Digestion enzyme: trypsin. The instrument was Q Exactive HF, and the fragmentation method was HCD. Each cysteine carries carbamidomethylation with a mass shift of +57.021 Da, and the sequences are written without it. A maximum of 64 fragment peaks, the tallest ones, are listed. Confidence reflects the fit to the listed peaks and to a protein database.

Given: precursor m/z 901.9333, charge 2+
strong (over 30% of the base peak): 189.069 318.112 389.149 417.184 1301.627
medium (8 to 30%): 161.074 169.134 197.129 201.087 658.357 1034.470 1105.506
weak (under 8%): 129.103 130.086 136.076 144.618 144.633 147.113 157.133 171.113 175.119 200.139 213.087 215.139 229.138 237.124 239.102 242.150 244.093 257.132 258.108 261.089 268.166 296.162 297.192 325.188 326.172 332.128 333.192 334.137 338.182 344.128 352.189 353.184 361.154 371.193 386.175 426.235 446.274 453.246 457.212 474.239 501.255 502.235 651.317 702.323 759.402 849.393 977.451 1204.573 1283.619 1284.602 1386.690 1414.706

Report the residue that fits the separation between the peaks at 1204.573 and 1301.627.
Gap: 97.054 | Match: proline (P) | Residue mass: 97.053

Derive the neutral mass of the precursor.
In daltons, 1801.852, from (m/z − 1.00728) × 2.

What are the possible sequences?
GMEAIPVAGGAFSNYYR (99%)

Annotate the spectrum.
175.119,y1
338.182,y2
702.323,y5
849.393,y6
977.451,y8
1034.470,y9
1105.506,y10
1204.573,y11
1301.627,y12
651.317,y12 2+
1414.706,y13
189.069,b2
318.112,b3
389.149,b4
502.235,b5
1283.619,y12-H2O
1284.602,b14-H2O
161.074,a2
361.154,a4
474.239,a5
169.134,PV-CO internal
171.113,VA internal
197.129,PV internal
201.087,EA internal
261.089,ME internal
268.166,PVA internal
325.188,PVAG internal
332.128,MEA internal
453.246,PVAGGA internal
136.076,imm(Y)

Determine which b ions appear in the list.
b2, b3, b4 and b5.

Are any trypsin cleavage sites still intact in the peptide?
Zero missed sites.

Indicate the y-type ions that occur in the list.
y1, y2, y5, y6, y8, y9, y10, y11, y12 and y13.

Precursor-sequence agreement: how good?
Since the calculated m/z is 901.9302, the error works out to +3.5 ppm.